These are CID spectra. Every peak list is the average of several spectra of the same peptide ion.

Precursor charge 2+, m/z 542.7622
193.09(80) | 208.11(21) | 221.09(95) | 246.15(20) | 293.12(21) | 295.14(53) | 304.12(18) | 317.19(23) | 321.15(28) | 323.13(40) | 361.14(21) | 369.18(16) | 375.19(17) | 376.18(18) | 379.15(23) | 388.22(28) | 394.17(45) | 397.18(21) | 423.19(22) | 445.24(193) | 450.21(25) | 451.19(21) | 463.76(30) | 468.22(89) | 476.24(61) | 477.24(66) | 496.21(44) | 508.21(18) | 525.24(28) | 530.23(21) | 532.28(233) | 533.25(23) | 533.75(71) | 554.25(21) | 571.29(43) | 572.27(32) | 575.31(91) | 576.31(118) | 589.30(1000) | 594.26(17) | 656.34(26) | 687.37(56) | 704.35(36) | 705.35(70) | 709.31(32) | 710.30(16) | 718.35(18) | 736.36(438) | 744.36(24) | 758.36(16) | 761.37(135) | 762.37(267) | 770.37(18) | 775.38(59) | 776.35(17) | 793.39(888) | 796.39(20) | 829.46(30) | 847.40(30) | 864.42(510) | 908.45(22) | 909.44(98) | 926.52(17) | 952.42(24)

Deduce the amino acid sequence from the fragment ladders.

Taking the precursor at m/z 542.7622 with its charge of 2+, we get a neutral mass of 1083.510 Da.

y ions in order from the C-terminus, measured from water plus a proton (19.018):
y2 246.15: +227.13 = a gap that fits A + R, or L/I + N, or Q + V (order open)
y3 317.19: +71.04 = A
y4 388.22: +71.03 = A
y5 445.24: +57.02 = G
y6 532.28: +87.04 = S
y7 589.30: +57.02 = G
y8 736.36: +147.06 = F
y9 793.39: +57.03 = G
y10 864.42: +71.03 = A
Beyond the last y ion, up to the whole peptide (MH+): 220.10 = a gap that fits G + Y (order open)

b series | from N-terminus | start H+ (1.007):
b2 221.09: +220.08 = a gap that fits G + Y (order open)
b? 496.21: +275.12 = a gap that fits F + Q, or K + M(+15.99) (order open)

What the steps support is <gap 220.08>AGFGSGAA<gap 227.13>; they leave the rest open.

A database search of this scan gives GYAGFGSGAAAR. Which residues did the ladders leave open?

Gap 220.08 -> GY (220.085)
Gap 227.13 -> AR (227.138)
The whole peptide comes to 1083.510 Da, against 1083.510 measured.

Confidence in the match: firm
Peak assignments: [(246.15, "y2"), (317.19, "y3"), (388.22, "y4"), (445.24, "y5"), (532.28, "y6"), (589.30, "y7"), (736.36, "y8"), (793.39, "y9"), (864.42, "y10"), (221.09, "b2"), (496.21, "b5"), (571.29, "y7-18"), (572.27, "y7-17"), (718.35, "y8-18"), (775.38, "y9-18"), (776.35, "y9-17"), (847.40, "y10-17"), (193.09, "a2"), (468.22, "a5"), (533.75, "parent-18(2+)")]